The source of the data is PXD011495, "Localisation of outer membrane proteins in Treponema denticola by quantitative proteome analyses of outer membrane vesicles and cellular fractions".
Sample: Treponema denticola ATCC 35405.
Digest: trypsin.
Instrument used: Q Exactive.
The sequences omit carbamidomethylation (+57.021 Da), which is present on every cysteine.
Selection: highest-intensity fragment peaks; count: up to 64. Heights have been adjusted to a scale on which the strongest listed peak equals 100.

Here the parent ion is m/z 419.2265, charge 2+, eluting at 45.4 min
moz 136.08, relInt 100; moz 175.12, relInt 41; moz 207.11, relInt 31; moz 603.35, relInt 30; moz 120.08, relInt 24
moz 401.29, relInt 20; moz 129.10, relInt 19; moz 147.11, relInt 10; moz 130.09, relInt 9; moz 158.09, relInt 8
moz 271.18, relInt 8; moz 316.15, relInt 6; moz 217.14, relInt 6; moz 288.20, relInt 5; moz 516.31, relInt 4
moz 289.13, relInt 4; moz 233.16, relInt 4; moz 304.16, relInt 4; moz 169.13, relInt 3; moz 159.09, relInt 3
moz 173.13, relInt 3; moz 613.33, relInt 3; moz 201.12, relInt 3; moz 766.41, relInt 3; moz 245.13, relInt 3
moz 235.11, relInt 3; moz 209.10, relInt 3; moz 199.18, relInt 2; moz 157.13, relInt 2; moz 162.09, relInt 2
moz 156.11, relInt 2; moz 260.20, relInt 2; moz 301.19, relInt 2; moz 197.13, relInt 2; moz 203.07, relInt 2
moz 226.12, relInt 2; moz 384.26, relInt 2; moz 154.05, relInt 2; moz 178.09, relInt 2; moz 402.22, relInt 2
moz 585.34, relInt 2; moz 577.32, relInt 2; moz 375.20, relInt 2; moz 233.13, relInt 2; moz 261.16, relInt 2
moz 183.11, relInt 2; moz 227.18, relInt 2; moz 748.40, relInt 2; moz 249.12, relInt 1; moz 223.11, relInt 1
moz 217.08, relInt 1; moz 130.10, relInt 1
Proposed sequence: AYSDILR 0.99
Modified residues: none; Elemental formula: C37H60N10O12; Monoisotopic mass: 836.4392 Da; Matched intensity: 67%; Cleavages seen: 6 of 6; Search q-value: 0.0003; Taxon: Treponema denticola; Measured neutral mass: 836.438 Da; Stretches of unproven order: none
Assigned peaks: {"imm Y": 136.08, "y1-NH3": 158.09, "y1": 175.12, "int IL-CO": 199.18, "int SD": 203.07, "a2": 207.11, "int IL": 227.18, "b2": 235.11, "y2-NH3": 271.18, "y2": 288.20, "int SDI": 316.15, "y3-NH3": 384.26, "y3": 401.29, "y4": 516.31, "y5-H2O": 585.34, "y5": 603.35, "y6-H2O": 748.40, "y6": 766.41}